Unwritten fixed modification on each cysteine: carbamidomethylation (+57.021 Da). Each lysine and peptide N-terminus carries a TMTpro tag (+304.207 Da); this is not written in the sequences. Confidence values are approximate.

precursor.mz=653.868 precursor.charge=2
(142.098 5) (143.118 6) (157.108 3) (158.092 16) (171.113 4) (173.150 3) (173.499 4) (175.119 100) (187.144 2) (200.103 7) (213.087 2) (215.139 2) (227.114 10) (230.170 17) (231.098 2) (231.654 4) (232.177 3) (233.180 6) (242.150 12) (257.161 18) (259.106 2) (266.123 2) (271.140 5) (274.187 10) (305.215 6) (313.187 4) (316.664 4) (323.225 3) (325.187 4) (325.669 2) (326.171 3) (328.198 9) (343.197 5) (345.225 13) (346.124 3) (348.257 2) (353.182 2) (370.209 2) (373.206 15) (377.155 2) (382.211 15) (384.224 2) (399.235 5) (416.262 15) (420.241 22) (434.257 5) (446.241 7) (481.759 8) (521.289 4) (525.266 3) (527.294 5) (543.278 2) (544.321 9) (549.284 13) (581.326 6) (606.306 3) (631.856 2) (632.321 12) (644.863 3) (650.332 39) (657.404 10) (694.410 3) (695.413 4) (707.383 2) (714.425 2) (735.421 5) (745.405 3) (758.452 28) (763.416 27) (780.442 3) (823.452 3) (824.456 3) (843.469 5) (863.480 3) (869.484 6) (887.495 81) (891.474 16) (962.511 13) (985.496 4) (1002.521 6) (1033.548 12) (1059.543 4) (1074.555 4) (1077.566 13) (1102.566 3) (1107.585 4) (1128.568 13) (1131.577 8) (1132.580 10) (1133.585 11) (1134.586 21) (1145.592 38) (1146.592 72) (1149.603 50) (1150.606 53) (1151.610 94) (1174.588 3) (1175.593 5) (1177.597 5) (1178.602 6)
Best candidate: DETLQAAVR
Estimated confidence: 0.99
Cleavages seen: 8 of 8 | From protein: Calcium-independent phospholipase A2-gamma (Pnpla8, D3ZRC4) | Residues: 411-419 | Order not fixed by the main ion series: none
Explained peaks:
| m/z | ion |
|---|---|
| 175.119 | y1 |
| 887.495 | y8 |
| 650.332 | b3 |
| 758.452 | y7 |
| 763.416 | b4 |
| 420.241 | b1 |
| 257.161 | y2-NH3 |
| 891.474 | b5 |
| 158.092 | y1-NH3 |
| 416.262 | y4 |
| 962.511 | b6 |
| 549.284 | b2 |
| 345.225 | y3 |
| 1033.548 | b7 |
| 632.321 | b3-H2O |
| 242.150 | internal LQ |
| 657.404 | y6 |
| 274.187 | y2 |
| 544.321 | y5 |
| 328.198 | y3-NH3 |
| 200.103 | internal QA |
| 143.118 | internal AV-CO |
| 869.484 | y8-H2O |
| 305.215 | intact tag |
| 399.235 | y4-NH3 |
| 271.140 | internal QAA |
| 735.421 | a4 |
| 527.294 | y5-NH3 |
| 343.197 | internal TLQ |
| 171.113 | internal AV |
| 521.289 | a2 |
| 313.187 | internal LQA |
| 325.187 | internal TLQ-H2O |
| 644.863 | prec-H2O(2+) |
| 745.405 | b4-H2O |
| 157.108 | y1-H2O |
| 863.480 | a5 |
| 213.087 | internal ET-H2O |
| 370.209 | internal QAAV |
| 215.139 | internal TL |
| 384.224 | internal LQAA |
| 187.144 | internal TL-CO |
| 231.098 | internal ET |

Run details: This sample is of Rattus norvegicus origin. enzyme=trypsin. Spectra were acquired by HCD fragmentation; the instrument was Orbitrap Fusion.